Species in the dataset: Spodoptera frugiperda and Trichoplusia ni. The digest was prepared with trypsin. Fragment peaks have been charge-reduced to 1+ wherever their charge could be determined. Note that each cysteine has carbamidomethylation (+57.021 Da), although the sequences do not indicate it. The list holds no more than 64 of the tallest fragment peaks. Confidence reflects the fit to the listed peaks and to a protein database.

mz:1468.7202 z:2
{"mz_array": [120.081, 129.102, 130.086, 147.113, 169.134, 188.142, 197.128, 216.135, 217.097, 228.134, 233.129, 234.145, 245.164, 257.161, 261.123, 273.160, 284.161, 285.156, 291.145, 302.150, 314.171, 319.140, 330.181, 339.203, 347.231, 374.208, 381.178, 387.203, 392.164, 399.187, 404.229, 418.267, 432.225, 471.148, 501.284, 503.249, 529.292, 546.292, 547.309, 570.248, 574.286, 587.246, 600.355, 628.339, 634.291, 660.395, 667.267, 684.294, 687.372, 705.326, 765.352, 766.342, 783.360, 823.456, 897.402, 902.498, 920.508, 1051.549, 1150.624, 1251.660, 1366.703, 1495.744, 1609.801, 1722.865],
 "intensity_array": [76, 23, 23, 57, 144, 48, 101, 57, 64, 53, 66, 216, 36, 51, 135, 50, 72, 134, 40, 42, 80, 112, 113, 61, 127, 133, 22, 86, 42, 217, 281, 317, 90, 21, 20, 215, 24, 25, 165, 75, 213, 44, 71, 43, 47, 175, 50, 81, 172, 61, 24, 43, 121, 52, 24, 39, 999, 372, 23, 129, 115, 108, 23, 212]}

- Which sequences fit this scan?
  GGIGFPVSDGNNVNLEDTVMPYLEALSK [firm]

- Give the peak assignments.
  120.08 [imm F], 129.10 [y1-H2O], 130.09 [y1-NH3], 147.11 [y1], 169.13 [internal PV-CO], 197.13 [internal PV], 216.14 [y2-H2O], 228.13 [b3], 233.13 [internal PY-CO], 234.15 [y2], 257.16 [a4], 261.12 [internal PY], 284.16 [internal PVS], 285.16 [b4], 302.15 [internal GFP], 314.17 [internal LEA], 347.23 [y3], 374.21 [internal PYL], 392.16 [internal MPY], 399.19 [internal PVSD], 404.23 [a5], 418.27 [y4], 432.23 [b5], 503.25 [internal PYLE], 547.31 [y5], 570.25 [internal PVSDGN], 574.29 [internal PYLEA], 600.36 [a7], 628.34 [b7], 660.40 [y6], 687.37 [internal PYLEAL], 823.46 [y7], 902.50 [y8-H2O], 920.51 [y8], 1051.55 [y9], 1150.62 [y10], 1251.66 [y11], 1366.70 [y12], 1495.74 [y13], 1722.87 [y15]

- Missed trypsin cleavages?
  There are none.

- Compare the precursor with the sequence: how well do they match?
  Against the calculated m/z of 1468.7209, the error is -0.5 ppm.

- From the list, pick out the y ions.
  y1, y2, y3, y4, y5, y6, y7, y8, y9, y10, y11, y12, y13 and y15.

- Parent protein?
  Cysteine--tRNA ligase, cytoplasmic (LOC118263278, A0A9R0CVZ2, Spodoptera frugiperda), residues 549 to 576; number of other genes with the same peptide: 1.